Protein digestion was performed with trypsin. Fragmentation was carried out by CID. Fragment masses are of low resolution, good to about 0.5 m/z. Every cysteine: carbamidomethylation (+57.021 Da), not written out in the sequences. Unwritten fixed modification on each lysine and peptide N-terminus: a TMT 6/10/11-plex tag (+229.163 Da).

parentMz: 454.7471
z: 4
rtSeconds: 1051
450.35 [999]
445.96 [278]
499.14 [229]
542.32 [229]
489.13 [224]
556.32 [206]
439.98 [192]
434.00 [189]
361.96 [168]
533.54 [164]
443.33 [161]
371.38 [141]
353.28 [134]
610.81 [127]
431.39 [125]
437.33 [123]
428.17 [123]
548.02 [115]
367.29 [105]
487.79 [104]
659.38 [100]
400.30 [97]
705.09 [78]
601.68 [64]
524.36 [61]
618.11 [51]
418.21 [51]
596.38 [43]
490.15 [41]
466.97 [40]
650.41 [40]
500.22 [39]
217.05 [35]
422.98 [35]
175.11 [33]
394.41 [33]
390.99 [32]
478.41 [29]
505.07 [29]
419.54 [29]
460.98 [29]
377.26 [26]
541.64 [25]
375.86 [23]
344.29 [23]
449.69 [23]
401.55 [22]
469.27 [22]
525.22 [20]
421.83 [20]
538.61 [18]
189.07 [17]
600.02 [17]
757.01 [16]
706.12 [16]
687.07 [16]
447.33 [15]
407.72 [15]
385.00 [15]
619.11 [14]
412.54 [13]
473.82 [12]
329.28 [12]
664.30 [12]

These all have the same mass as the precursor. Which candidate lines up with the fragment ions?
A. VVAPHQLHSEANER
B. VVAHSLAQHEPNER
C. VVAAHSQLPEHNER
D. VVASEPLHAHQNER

A, namely VVAPHQLHSEANER.

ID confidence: 99%
Annotation:
175.11,y1
353.28,y6++
361.96,y9+++
367.29,b5++
371.38,b8+++
400.30,b9+++ or a2
418.21,y3
428.17,b2
431.39,b6++
439.98,y11+++
443.33,b10+++
450.35,parent-H2O++++
487.79,b7++
489.13,y4
490.15,y4 isotope
499.14,b3
500.22,b3 isotope
542.32,y9++
548.02,b13+++ or b8-NH3++
556.32,b8++
596.38,b4
610.81,y10++
618.11,y5
619.11,y5 isotope
659.38,y11++
705.09,y6
706.12,y6 isotope